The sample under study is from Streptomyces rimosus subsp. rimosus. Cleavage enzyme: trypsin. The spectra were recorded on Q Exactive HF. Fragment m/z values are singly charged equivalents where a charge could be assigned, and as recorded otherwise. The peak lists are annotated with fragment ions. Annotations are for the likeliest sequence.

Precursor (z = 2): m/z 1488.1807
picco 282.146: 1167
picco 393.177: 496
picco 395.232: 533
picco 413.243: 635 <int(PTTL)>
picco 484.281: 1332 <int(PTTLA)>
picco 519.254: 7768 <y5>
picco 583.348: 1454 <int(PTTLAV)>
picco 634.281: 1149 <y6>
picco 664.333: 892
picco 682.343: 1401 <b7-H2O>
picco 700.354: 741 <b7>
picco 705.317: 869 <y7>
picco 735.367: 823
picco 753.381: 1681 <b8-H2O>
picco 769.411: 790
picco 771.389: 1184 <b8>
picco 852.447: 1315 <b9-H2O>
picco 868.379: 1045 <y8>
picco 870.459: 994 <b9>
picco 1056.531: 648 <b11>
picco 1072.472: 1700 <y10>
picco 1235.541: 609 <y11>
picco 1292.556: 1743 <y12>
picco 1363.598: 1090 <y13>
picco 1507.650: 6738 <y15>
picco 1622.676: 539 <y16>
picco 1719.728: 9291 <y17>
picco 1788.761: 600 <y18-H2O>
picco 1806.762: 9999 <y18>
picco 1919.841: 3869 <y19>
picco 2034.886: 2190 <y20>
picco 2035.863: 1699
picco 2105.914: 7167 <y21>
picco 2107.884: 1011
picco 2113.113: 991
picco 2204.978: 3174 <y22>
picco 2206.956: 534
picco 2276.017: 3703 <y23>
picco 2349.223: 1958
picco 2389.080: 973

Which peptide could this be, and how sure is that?
GTEPTTLAVADISPDGSAGYGFYADGTADR, probability 0.99

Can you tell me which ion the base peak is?
What appears at m/z 1806.762 is y18, namely the last 18 residues (SPDGSAGYGFYADGTADR), charge 1+.